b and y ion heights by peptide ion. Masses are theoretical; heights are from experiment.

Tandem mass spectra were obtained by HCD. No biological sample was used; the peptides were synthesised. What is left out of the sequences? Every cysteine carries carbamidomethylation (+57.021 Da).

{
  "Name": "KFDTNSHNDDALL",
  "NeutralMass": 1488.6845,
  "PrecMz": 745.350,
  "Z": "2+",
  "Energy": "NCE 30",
  "peaks": {"132.102": [5, "y1"],"245.186": [13, "y2"],"276.171": [3, "b2"],"391.198": [3, "b3"],"472.715": [3, "b8++"],"530.228": [11, "b9++"],"587.742": [59, "b10++"],"606.288": [3, "b5"],"623.260": [100, "b11++"],"679.802": [36, "b12++"],"830.379": [4, "b7"],"944.422": [3, "b8"],"1245.513": [8, "b11"]}
}

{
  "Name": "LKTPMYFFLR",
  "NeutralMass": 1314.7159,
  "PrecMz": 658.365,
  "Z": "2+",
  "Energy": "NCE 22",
  "peaks": {"175.119": [3, "y1"],"242.186": [90, "b2"],"288.203": [1, "y2"],"343.234": [54, "b3"],"435.271": [1, "y3"],"440.287": [1, "b4"],"487.252": [7, "y7++"],"537.776": [28, "y8++"],"582.340": [3, "y4"],"601.823": [13, "y9++"],"734.391": [1, "b6"],"745.403": [4, "y5"],"876.444": [3, "y6"],"881.459": [1, "b7"],"973.496": [100, "y7"],"1074.544": [84, "y8"],"1141.611": [1, "b9"]}
}

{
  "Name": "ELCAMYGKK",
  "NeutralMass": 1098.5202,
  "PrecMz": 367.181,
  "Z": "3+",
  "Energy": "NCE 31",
  "peaks": {"147.113": [43, "y1"],"248.150": [6, "y4++"],"275.208": [17, "y2"],"313.670": [7, "y5++"],"332.229": [46, "y3"],"349.189": [25, "y6++"],"403.165": [6, "b3"],"429.204": [10, "y7++"],"495.293": [100, "y4"],"626.333": [47, "y5"],"697.370": [23, "y6"]}
}

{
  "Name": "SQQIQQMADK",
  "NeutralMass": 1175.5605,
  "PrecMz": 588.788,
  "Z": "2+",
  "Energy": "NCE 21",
  "peaks": {"147.113": [2, "y1"],"216.098": [64, "b2"],"262.140": [10, "y2"],"333.177": [11, "y3"],"344.156": [33, "b3"],"457.241": [25, "b4"],"464.217": [15, "y4"],"481.242": [16, "y8++"],"545.271": [3, "y9++"],"585.299": [10, "b5"],"592.276": [18, "y5"],"713.358": [3, "b6"],"720.334": [60, "y6"],"833.419": [44, "y7"],"844.398": [4, "b7"],"915.435": [4, "b8"],"961.477": [100, "y8"],"1030.462": [3, "b9"]}
}

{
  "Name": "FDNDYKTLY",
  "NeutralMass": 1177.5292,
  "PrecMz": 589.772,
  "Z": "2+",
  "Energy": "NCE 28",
  "peaks": {"182.081": [100, "y1"],"263.103": [65, "b2"],"295.165": [21, "y2"],"377.146": [10, "b3"],"396.213": [4, "y3"],"442.693": [3, "b7++"],"458.724": [3, "y7++"],"492.173": [22, "b4"],"499.235": [3, "b8++"],"524.308": [27, "y4"],"655.236": [10, "b5"],"687.371": [37, "y5"],"783.331": [8, "b6"],"802.398": [23, "y6"],"884.378": [41, "b7"],"916.441": [61, "y7"],"997.463": [35, "b8"],"1031.468": [46, "y8"]}
}